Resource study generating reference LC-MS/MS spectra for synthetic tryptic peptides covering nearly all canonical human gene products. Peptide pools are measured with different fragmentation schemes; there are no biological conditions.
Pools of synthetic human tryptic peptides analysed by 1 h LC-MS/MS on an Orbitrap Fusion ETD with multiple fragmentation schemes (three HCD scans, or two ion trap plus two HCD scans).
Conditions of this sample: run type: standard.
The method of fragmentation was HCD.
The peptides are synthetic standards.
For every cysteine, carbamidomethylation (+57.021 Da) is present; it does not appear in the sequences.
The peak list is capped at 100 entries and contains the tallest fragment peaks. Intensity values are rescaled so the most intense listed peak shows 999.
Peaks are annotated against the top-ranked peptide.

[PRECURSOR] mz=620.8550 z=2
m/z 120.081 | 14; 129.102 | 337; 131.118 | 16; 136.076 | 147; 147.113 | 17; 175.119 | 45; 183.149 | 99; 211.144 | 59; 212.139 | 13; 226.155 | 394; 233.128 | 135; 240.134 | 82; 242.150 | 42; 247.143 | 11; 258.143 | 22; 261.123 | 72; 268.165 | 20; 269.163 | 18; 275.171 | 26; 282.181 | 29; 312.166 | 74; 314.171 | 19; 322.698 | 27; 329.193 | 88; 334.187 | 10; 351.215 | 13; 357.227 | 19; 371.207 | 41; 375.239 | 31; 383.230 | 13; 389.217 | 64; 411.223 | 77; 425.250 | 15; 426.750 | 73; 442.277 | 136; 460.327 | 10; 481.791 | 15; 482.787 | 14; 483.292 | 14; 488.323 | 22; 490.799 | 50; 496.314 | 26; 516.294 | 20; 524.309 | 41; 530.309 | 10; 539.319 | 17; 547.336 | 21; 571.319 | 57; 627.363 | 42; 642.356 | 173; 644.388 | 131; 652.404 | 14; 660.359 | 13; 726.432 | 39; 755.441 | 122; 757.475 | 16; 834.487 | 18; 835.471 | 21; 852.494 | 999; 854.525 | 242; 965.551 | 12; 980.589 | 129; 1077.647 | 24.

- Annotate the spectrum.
  175.12 -> y1 +R | 329.19 -> y3 +PG | 442.28 -> y4 +L | 571.32 -> y5 +E | 642.36 -> y6 +A | 755.44 -> y7 +L | 852.49 -> y8 +P | 426.75 -> y8^2 | 980.59 -> y9 +K | 490.80 -> y9^2 | 1077.65 -> y10 +P | 539.32 -> y10^2 | 261.12 -> b2 +YP | 389.22 -> b3 +K | 312.17 -> y3-NH3 | 425.25 -> y4-NH3 | 834.49 -> y8-H2O | 835.47 -> y8-NH3 | 481.79 -> y9-H2O^2 | 371.21 -> b3-H2O | 233.13 -> a2 | 183.15 -> PL-CO internal | 211.14 -> PL internal | 226.16 -> PK internal | 268.17 -> LPG internal | 282.18 -> PLA internal | 314.17 -> LAE internal | 411.22 -> PLAE internal | 524.31 -> PLAEL internal | 136.08 -> imm(Y)

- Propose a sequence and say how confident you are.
  YPKPLAELPGR - confident, 99%